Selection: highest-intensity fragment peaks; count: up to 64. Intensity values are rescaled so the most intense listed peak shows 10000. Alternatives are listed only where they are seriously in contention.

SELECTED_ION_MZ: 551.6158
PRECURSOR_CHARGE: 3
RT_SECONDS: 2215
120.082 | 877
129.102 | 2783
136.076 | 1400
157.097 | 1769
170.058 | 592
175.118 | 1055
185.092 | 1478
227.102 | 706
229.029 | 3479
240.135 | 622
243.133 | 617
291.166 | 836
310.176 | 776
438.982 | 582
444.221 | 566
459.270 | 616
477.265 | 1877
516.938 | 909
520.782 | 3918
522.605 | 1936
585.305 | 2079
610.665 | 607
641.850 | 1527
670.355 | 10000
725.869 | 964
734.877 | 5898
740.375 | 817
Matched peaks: 157.097: a2, 175.118: y1, 185.092: b2, 227.102: int. PE, 243.133: int. LE, 477.265: y9++, 520.782: y10++, 522.605: y15+++, 585.305: y11++, 641.850: y12++, 670.355: y13++, 725.869: y14-H2O++, 734.877: y14++, 740.375: y7-NH3
Assignment: SPEGLESPVAGPSNRR (confidence 0.90)
PTMs: none
Bonds covered: 8 of 15
Protein match: E3 ubiquitin-protein ligase HECW1 (HECW1, Q76N89)
Residues: 783-798
Protein's organism: Homo sapiens
Residues whose order the peaks leave open: P8-R15

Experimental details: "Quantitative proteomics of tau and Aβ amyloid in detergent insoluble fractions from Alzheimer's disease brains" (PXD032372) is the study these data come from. The sample originates from Homo sapiens. The sample: material: frontal cortex; clinical group: Alzheimer's disease. Enzyme used for proteolysis: trypsin. Instrument: Orbitrap Eclipse; fragmentation: HCD.